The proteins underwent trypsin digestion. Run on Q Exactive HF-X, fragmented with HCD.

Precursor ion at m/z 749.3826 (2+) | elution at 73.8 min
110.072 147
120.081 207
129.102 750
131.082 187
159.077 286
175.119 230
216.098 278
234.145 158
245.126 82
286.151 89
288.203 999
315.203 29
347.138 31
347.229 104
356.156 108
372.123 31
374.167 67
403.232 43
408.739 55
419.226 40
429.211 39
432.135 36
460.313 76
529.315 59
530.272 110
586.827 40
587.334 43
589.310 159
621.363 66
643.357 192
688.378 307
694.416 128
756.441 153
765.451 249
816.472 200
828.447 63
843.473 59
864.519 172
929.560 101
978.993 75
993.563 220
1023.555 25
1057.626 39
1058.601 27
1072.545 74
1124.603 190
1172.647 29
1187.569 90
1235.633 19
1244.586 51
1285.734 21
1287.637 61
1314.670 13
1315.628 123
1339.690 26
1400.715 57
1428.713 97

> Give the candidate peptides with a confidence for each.
SASQMEVASFLLSK (near certain)

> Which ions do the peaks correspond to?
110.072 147 ?
120.081 207 F immonium
129.102 750 y1-H2O
131.082 187 a2
159.077 286 b2
175.119 230 ?
216.098 278 ?
234.145 158 y2
245.126 82 ?
286.151 89 ?
288.203 999 ?
315.203 29 ?
347.138 31 internal SQM
347.229 104 y3
356.156 108 b4-H2O
372.123 31 ?
374.167 67 b4
403.232 43 ?
408.739 55 ?
419.226 40 internal ASFL
429.211 39 ?
432.135 36 ?
460.313 76 y4
529.315 59 ?
530.272 110 ?
586.827 40 ?
587.334 43 ?
589.310 159 ?
621.363 66 ?
643.357 192 ?
688.378 307 ?
694.416 128 y6
756.441 153 ?
765.451 249 y7
816.472 200 ?
828.447 63 ?
843.473 59 ?
864.519 172 y8
929.560 101 ?
978.993 75 ?
993.563 220 y9
1023.555 25 ?
1057.626 39 ?
1058.601 27 ?
1072.545 74 ?
1124.603 190 y10
1172.647 29 ?
1187.569 90 ?
1235.633 19 y11-NH3
1244.586 51 ?
1285.734 21 ?
1287.637 61 ?
1314.670 13 ?
1315.628 123 ?
1339.690 26 y12
1400.715 57 ?
1428.713 97 ?

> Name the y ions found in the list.
y2, y3, y4, y6, y7, y8, y9, y10 and y12.

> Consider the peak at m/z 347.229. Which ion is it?
m/z 347.229 represents y3, namely the last 3 residues (LSK), charge 1+.

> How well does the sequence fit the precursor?
The m/z calculates to 749.3845, so the error is -2.6 ppm.

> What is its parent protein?
Cell division cycle protein 20 homolog (Cdc20, Q9JJ66), residues 84 to 97.